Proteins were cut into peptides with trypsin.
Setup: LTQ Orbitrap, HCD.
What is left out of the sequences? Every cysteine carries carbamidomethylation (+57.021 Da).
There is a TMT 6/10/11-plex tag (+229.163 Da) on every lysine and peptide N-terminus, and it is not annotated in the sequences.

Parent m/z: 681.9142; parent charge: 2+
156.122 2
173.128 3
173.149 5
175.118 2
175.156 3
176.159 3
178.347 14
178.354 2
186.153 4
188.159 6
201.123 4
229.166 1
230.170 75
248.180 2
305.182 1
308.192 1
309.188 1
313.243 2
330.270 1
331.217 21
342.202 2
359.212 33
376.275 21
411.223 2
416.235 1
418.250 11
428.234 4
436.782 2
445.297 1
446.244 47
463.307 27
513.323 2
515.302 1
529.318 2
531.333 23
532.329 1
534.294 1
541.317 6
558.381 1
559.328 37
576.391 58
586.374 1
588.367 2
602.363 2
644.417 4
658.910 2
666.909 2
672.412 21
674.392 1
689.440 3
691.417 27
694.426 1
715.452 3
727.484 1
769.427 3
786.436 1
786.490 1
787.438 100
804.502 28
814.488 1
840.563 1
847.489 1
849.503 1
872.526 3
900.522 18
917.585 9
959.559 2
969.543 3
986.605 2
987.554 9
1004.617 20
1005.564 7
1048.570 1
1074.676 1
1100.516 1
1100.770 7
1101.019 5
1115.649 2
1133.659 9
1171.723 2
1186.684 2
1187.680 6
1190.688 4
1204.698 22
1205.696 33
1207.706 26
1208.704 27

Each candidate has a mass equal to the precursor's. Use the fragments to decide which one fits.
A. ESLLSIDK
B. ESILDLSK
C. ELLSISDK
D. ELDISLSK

It is B, ESILDLSK.

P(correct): 99%
Interpreted peaks: 787.438 b5 | 230.170 whole tag | 576.391 y3 | 446.244 b2 | 559.328 b3 | 359.212 b1 | 804.502 y5 | 463.307 y2 | 691.417 y4 | 531.333 a3 | 376.275 y1 | 331.217 a1 | 672.412 b4 | 1004.617 y7 | 900.522 b6 | 418.250 a2 | 987.554 b7 | 917.585 y6 | 541.317 b3-H2O | 201.123 int(SI) | 428.234 b2-H2O | 644.417 a4 | 969.543 b7-H2O | 872.526 a6 | 173.128 int(SI-CO) | 769.427 b5-H2O | 959.559 a7 | 986.605 y7-H2O | 342.202 int(ILD) | 558.381 y3-H2O | 786.490 y5-H2O | 445.297 y2-H2O | 674.392 y4-NH3